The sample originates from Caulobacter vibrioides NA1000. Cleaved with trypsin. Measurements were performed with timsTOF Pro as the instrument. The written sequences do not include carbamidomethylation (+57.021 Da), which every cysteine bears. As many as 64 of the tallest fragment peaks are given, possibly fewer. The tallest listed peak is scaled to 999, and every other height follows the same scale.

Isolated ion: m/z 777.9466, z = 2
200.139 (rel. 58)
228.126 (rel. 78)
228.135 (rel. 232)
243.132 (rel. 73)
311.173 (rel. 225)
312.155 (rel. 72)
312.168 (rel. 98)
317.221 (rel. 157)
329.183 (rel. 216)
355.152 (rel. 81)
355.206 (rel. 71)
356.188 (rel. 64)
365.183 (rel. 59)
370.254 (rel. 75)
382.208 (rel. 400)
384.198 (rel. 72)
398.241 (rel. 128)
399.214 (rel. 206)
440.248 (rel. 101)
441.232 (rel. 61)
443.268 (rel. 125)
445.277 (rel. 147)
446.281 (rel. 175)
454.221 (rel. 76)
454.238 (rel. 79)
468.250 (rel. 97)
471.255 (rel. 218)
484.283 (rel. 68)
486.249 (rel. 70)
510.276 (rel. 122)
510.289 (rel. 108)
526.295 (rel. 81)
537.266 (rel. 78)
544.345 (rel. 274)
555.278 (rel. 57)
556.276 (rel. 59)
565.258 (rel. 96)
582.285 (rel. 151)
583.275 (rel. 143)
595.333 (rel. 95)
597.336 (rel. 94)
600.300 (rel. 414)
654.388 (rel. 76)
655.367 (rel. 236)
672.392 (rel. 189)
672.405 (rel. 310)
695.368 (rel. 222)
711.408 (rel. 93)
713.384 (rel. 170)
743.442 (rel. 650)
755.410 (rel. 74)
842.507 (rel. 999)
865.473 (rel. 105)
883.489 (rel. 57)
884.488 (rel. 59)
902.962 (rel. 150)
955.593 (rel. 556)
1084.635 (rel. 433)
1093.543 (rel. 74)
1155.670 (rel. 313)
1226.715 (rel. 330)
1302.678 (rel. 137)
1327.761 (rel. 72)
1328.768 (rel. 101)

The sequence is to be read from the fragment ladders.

The precursor at m/z 777.9466 with charge 2+ has a neutral mass of 1553.879 Da.

y series read C-terminus first; origin at water plus a proton (19.018):
y? 317.221: +298.203 = a gap, not read here
y? 445.277: +128.056 = Q
y? 544.345: +99.068 = V
y? 672.405: +128.060 = Q
y? 743.442: +71.037 = A
y? 842.507: +99.065 = V
y? 955.593: +113.086 = L/I
y? 1084.635: +129.042 = E
y? 1155.670: +71.035 = A
y? 1226.715: +71.045 = A
y? 1327.761: +101.046 = T
Delta (MH+ - last y): 227.12 = a gap that fits A + R, or L/I + N, or Q + V (order open)

We read the b series from the N-terminus, starting from a proton (1.007):
b2 228.135: +227.128 = a gap that fits A + R, or L/I + N, or Q + V (order open)
b3 329.183: +101.048 = T
b5 471.255: +142.072 = possibly A + A
b6 600.300: +129.045 = E
b7 713.384: +113.084 = L/I
b9 883.489: +170.105 = a gap that fits A + V, or G + L/I (order open)

These steps get as far as [227.128]TAAELVAQVQ[298.203], leaving the gaps open. Mass does not tell L from I, so L stands for either.

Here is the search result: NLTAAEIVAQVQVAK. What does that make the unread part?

NL weighs 227.127, for the gap of 227.128.
VAK weighs 298.200, for the gap of 298.203.
The peptide's calculated mass is 1553.878 Da.

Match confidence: 0.99
Annotated peaks:
| m/z | ion |
|---|---|
| 200.139 | a2 |
| 228.135 | b2 |
| 243.132 | int. EI |
| 311.173 | b3-H2O |
| 312.155 | b3-NH3 |
| 317.221 | y3 |
| 329.183 | b3 |
| 382.208 | b4-H2O |
| 398.241 | int. VAQV |
| 445.277 | y4 |
| 471.255 | b5 |
| 544.345 | y5 |
| 582.285 | b6-H2O |
| 583.275 | b6-NH3 |
| 600.300 | b6 |
| 672.405 | y6 |
| 695.368 | b7-H2O |
| 713.384 | b7 |
| 743.442 | y7 |
| 842.507 | y8 |
| 865.473 | b9-H2O |
| 883.489 | b9 |
| 884.488 | b9 13C |
| 955.593 | y9 |
| 1084.635 | y10 |
| 1155.670 | y11 |
| 1226.715 | y12 |
| 1327.761 | y13 |
| 1328.768 | y13 13C |